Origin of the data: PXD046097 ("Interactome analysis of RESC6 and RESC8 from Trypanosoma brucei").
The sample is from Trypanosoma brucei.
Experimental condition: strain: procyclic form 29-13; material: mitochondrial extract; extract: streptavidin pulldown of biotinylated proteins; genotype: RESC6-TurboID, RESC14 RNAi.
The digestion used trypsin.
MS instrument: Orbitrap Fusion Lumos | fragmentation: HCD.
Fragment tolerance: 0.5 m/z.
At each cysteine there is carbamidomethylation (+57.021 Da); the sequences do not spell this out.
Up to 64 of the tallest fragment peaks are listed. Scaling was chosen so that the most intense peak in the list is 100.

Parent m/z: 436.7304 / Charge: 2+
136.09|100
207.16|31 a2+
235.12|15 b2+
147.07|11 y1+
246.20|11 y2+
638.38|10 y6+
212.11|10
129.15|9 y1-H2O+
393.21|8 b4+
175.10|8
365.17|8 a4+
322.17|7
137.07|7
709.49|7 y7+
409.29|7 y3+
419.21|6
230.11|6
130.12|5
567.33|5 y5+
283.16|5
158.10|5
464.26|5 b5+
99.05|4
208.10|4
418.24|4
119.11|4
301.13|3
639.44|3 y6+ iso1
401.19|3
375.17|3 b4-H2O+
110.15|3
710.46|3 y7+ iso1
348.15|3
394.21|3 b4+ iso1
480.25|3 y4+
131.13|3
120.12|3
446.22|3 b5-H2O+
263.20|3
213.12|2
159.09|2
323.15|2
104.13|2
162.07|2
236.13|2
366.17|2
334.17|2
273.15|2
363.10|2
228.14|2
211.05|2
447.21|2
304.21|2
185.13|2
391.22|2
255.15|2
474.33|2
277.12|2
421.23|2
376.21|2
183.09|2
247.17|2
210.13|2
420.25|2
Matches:
  YAASAYVK [99%]
Chemical formula: C41H61N9O12 | Calculated mass: 871.4440 Da | Precursor error: +2.6 ppm | Backbone bonds with an ion: 7 of 7 | Protein: Uncharacterized protein (Tb08.5H5.480, Q57UJ2) | Organism: Trypanosoma brucei | Measured neutral mass: 871.446 Da